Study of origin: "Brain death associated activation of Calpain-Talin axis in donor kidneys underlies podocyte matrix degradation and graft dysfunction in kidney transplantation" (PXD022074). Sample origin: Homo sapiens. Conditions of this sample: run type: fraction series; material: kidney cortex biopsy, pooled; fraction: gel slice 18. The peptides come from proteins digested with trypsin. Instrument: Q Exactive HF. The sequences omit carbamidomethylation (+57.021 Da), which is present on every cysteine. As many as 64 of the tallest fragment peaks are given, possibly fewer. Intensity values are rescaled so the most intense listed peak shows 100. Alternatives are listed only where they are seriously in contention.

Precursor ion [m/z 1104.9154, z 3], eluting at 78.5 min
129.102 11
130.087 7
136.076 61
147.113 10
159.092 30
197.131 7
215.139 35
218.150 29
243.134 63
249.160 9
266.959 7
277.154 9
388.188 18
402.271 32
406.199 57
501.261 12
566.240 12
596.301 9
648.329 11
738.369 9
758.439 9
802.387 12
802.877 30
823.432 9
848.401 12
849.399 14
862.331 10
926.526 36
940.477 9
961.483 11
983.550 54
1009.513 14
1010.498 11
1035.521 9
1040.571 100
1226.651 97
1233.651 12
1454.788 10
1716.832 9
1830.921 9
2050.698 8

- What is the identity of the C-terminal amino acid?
  K = lysine.

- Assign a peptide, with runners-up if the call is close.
  - ELYLEEALQNERDLLGTVWGGPANLEAIAK	90%

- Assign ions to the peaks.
  y1-H2O	129.102
y1-NH3	130.087
immonium Y	136.076
y1	147.113
immonium W	159.092
a2	215.139
y2	218.150
b2	243.134
internal-LY-CO	249.160
internal-LY	277.154
b3-H2O	388.188
y4	402.271
b3	406.199
internal-PANLEA	596.301
b5	648.329
y7	758.439
b13++	802.387
b7	848.401
y9	926.526
b8	961.483
y10	983.550
b18-NH3++	1035.521
y11	1040.571
y12	1226.651
b14	1716.832

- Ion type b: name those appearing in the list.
  b2, b3, b5, b7, b8, b13 and b14.

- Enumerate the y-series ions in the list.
  y1, y2, y4, y7, y9, y10, y11 and y12.

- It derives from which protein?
  Ethylmalonyl-CoA decarboxylase (ECHDC1, Q9NTX5), residues 272 to 301.

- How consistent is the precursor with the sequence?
  We calculate m/z 1104.9085, so the error is +6.2 ppm.